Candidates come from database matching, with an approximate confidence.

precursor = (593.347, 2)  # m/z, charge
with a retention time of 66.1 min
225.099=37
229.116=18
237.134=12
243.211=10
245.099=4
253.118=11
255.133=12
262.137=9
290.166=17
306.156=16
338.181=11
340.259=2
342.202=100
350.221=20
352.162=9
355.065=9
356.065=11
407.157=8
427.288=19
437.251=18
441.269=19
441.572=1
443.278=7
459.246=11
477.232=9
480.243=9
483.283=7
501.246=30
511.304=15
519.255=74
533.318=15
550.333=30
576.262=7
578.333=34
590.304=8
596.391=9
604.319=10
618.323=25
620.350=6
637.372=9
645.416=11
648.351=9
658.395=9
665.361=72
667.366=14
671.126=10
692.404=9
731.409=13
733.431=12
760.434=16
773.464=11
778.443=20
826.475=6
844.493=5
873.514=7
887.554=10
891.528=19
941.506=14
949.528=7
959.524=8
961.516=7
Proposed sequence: LLDLIVHSLY
Reliability: 99%
Modified residues: none
Chemical formula: C57H92N12O15
Theoretical neutral mass: 1184.6805 Da
Bonds covered: 6 of 9
Order not fixed by the main ion series: H7-S8, L9-Y10
Fragment annotation: 519.255 [y4] | 618.323 [y5] | 731.409 [y6] | 844.493 [y7] | 959.524 [y8] | 342.202 [b3] | 891.528 [b8] | 501.246 [y4-H2O] | 826.475 [y7-H2O] | 941.506 [y8-H2O] | 873.514 [b8-H2O] | 338.181 [int. HSL] | 350.221 [int. IVH] | 437.251 [int. IVHS] | 441.269 [int. DLIV]

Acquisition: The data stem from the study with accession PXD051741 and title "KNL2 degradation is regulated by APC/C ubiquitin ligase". The sample originates from Arabidopsis thaliana. Sample conditions: extract: IgG bead affinity purification, in-gel tryptic digest. Enzyme: trypsin. Instrument of acquisition: maXis.